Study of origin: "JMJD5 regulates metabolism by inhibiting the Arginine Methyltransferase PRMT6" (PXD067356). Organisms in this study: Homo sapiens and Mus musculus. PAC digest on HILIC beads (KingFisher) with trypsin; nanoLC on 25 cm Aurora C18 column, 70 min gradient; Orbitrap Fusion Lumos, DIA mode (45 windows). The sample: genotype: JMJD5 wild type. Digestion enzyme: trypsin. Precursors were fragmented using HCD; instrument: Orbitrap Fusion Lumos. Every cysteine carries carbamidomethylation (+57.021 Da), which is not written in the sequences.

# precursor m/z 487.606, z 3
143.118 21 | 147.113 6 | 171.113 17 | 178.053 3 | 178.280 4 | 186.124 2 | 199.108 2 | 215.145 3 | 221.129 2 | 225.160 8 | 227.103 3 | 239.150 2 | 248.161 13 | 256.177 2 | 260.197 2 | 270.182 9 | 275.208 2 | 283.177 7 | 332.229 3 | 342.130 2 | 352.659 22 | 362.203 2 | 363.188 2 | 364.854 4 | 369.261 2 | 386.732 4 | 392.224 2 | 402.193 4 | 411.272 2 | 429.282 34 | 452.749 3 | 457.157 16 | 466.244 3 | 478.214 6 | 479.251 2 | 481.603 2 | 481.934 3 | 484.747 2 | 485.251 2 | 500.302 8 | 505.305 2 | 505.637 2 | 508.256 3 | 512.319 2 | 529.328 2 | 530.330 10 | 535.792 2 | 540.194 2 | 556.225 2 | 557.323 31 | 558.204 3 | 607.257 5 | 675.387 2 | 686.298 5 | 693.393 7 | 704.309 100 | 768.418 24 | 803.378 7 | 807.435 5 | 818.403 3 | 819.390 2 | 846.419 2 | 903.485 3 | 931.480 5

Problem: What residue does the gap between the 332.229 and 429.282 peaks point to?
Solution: Difference 97.053, in line with proline (P) (residue mass 97.053).

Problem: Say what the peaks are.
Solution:
* 147.113 = y1
* 275.208 = y2
* 332.229 = y3
* 429.282 = y4
* 215.145 = y4^2
* 530.330 = y5
* 693.393 = y6
* 807.435 = y7
* 452.749 = y8^2
* 364.854 = y10^3
* 256.177 = b2
* 369.261 = b3
* 500.302 = b4
* 557.323 = b5
* 768.418 = b7
* 931.480 = b8
* 466.244 = b8^2
* 411.272 = y4-H2O
* 512.319 = y5-H2O
* 675.387 = y6-H2O
* 239.150 = b2-NH3
* 508.256 = b9-NH3^2
* 529.328 = a5
* 903.485 = a8
* 481.603 = prec-H2O^3
* 481.934 = prec-NH3^3
* 283.177 = int PGK

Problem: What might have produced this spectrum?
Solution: VRIMGPNYTPGKK
Conf.: confident
Another precursor seems to contribute: GLVPEDDTK/2 at m/z 487.25, with b2 171.113, y2 248.161, b3 270.182, y3 363.188, y4 478.214, y5 607.257, y6 704.309, y7 803.378